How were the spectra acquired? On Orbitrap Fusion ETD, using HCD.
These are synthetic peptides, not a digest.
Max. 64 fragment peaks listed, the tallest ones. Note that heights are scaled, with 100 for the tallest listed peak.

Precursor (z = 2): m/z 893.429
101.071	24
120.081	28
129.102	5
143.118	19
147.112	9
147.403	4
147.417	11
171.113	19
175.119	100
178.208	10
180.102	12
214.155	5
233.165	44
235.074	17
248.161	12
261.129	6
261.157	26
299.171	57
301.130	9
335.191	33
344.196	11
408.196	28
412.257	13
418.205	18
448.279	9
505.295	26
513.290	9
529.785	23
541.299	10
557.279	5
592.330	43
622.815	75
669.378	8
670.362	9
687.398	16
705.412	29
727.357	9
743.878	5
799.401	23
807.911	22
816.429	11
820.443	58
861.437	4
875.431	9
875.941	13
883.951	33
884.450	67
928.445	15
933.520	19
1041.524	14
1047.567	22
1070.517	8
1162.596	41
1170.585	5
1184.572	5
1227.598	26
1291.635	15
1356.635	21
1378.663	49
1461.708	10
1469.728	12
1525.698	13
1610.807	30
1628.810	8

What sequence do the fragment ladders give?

With m/z 893.429 and charge 2+, the precursor has a neutral mass of 1784.843 Da.

Beginning at water plus a proton (19.018), read the y ions from the C-terminus:
y1 147.112: +128.094 = K
y2 248.161: +101.049 = T
y3 335.191: +87.030 = S
y4 448.279: +113.088 = L/I
y5 505.295: +57.016 = G
y6 592.330: +87.035 = S
y7 705.412: +113.082 = L/I
y8 820.443: +115.031 = D
y9 933.520: +113.077 = L/I
y10 1047.567: +114.047 = N
y11 1162.596: +115.029 = D
y12 1291.635: +129.039 = E
y13 1378.663: +87.028 = S
y14 1525.698: +147.035 = M(+15.99)
From the last y ion up to MH+: 260.15 = a gap that fits F + L/I (order open)

b series, N-terminal end first, starting from the mass of a proton (1.007):
b2 261.157: +260.150 = a gap that fits F + L/I (order open)
b3 408.196: +147.039 = M(+15.99)

Partial sequence: [gap 260.150]M[Oxidation]SEDNLDLSGLSTK. Mass does not tell L from I, so L stands for either.

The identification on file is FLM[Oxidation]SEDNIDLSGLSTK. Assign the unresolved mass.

The gap of 260.150 is FL, calculated 260.152.
Calculated mass 1784.850 Da; observed 1784.843 Da.

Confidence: 99%
Fragment matches: 120.081 [Imm-F], 129.102 [y1-H2O], 147.112 [y1], 233.165 [a2], 235.074 [internal M[Oxidation]S], 248.161 [y2], 261.129 [internal LM[Oxidation]], 261.157 [b2], 335.191 [y3], 344.196 [b3-CH4SO], 408.196 [b3], 448.279 [y4], 505.295 [y5], 592.330 [y6], 687.398 [y7-H2O], 705.412 [y7], 820.443 [y8], 861.437 [p-CH4SO²⁺], 933.520 [y9], 1047.567 [y10], 1162.596 [y11], 1291.635 [y12], 1378.663 [y13], 1461.708 [y14-CH4SO], 1525.698 [y14]
Apparently also in the isolation window: GLQLEGELEELRQDR (2+, m/z 892.96): 171.113 [b2], 175.119 [y1], 299.171 [b3], 412.257 [b4], 418.205 [y3], 541.299 [b5], 727.357 [b7], 816.429 [y6], 1610.807 [b14]